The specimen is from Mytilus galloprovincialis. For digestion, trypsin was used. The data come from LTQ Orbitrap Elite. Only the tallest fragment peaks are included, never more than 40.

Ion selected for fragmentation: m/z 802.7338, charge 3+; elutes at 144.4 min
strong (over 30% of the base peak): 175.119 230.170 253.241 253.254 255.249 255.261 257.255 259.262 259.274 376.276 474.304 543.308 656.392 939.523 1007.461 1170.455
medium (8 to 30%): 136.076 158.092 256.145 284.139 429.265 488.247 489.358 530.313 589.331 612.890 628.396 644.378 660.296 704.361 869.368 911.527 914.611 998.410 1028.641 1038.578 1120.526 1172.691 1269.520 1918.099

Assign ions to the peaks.
y1 (175.119), y8 (869.368), y9 (998.410), y11 (1170.455), y12 (1269.520), b2 (429.265), b3 (543.308), b4 (656.392), b6 (939.523), b7 (1038.578), y1-NH3 (158.092), a4 (628.396), a6 (911.527), imm Y (136.076), tag ion (230.170)

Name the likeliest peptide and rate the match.
  [TMT6plex]-AQNLPWVVVGDENYGEGSSR | 99%
Looks chimeric with: [TMT6plex]-K[TMT6plex]SAQADLNLSTDDDLSVR/3 at m/z 802.77, with y4 (474.304), y5 (589.331), y9 (1007.461), b7 (1172.691)